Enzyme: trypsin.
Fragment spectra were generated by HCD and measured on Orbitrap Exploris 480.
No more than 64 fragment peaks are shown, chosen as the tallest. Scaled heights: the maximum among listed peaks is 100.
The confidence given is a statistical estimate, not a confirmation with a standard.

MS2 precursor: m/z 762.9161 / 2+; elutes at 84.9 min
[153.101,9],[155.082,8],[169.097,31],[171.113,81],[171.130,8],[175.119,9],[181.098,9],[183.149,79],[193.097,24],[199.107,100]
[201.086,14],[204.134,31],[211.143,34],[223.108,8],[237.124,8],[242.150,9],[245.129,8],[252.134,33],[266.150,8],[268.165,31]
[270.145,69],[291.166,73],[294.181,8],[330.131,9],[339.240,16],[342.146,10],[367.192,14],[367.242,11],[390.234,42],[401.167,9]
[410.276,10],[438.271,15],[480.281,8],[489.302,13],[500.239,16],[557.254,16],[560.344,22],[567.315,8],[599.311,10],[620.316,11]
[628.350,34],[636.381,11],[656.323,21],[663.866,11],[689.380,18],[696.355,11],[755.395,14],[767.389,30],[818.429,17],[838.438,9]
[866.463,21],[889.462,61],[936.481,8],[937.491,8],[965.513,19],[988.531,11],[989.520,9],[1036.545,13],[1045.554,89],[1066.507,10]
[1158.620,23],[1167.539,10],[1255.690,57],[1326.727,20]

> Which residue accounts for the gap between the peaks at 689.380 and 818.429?
Spacing 129.049 -> glutamate (E), residue mass 129.043.

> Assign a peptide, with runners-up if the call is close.
TPAPIGVAEEAVVSGK (firm)

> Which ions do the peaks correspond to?
169.097,internal PA
171.113,a2
181.098,b2-H2O
183.149,internal PI-CO
199.107,b2
201.086,internal AE
204.134,y2
211.143,internal PI
242.150,a3
252.134,b3-H2O
266.150,internal PAP
268.165,internal PIG
270.145,b3
291.166,y3
330.131,internal AEE
367.192,b4
390.234,y4
401.167,internal AEEA
438.271,internal PIGVA
480.281,b5
489.302,y5
560.344,y6
567.315,internal PIGVAE
628.350,y13++
663.866,y14++
689.380,y7
818.429,y8
889.462,y9
988.531,y10
1045.554,y11
1255.690,y13
1326.727,y14

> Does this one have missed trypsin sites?
Zero.

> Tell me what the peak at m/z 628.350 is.
The ion y13++ gives the peak at m/z 628.350; it corresponds to the last 13 residues (PIGVAEEAVVSGK), charge 2+.